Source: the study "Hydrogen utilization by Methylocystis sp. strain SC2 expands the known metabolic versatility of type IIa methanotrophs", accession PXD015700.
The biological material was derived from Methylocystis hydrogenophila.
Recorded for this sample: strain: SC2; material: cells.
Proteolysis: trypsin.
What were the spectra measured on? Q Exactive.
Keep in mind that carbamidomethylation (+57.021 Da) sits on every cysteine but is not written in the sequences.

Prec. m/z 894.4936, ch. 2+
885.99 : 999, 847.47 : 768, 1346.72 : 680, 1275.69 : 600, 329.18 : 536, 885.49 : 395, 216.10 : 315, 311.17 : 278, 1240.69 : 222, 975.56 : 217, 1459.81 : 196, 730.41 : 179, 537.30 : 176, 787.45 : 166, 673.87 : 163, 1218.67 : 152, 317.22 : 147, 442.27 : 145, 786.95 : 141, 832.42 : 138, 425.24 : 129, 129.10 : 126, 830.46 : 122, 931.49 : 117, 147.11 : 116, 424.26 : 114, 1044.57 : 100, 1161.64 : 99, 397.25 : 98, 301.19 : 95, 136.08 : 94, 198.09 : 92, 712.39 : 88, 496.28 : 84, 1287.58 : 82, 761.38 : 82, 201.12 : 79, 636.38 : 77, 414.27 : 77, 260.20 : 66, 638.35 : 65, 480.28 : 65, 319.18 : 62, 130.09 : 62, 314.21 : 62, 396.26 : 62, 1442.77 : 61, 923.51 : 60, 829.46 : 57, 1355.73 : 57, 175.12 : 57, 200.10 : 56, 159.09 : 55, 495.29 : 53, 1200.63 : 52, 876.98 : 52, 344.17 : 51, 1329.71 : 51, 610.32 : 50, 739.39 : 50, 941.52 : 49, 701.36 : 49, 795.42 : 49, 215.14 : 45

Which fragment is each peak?
129.10 (y1-H2O), 130.09 (y1-NH3), 136.08 (immonium Y), 147.11 (y1), 159.09 (immonium W), 198.09 (b2-H2O), 201.12 (SL internal), 216.10 (b2), 260.20 (y2), 301.19 (a3), 311.17 (b3-H2O), 314.21 (SLI internal), 317.22 (y3), 329.18 (b3), 414.27 (a4), 424.26 (b4-H2O), 425.24 (b4-NH3), 442.27 (b4), 480.28 (y4), 495.29 (b5-H2O), 496.28 (b5-NH3), 537.30 (y5), 610.32 (b7-NH3), 636.38 (y6), 638.35 (y12²⁺), 673.87 (y13²⁺), 730.41 (y14²⁺), 786.95 (y15²⁺), 787.45 (y15²⁺+i), 795.42 (b8-H2O), 830.46 (y16²⁺), 847.47 (y8), 885.49 (parent-H2O²⁺), 885.99 (parent-NH3²⁺), 923.51 (b9-H2O), 941.52 (b9), 975.56 (y9), 1161.64 (y10), 1218.67 (y11), 1275.69 (y12), 1346.72 (y13), 1442.77 (y14-NH3), 1459.81 (y14)

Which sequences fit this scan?
  QSLIAGGWKPNVGYGLK, 0.99
Probable second peptide in the scan: AAGFSDPVLVAANDGVGTK (2+), giving 200.10 (b3), 761.38 (y8), 832.42 (y9), 931.49 (y10), 1044.57 (y11), 1240.69 (y13)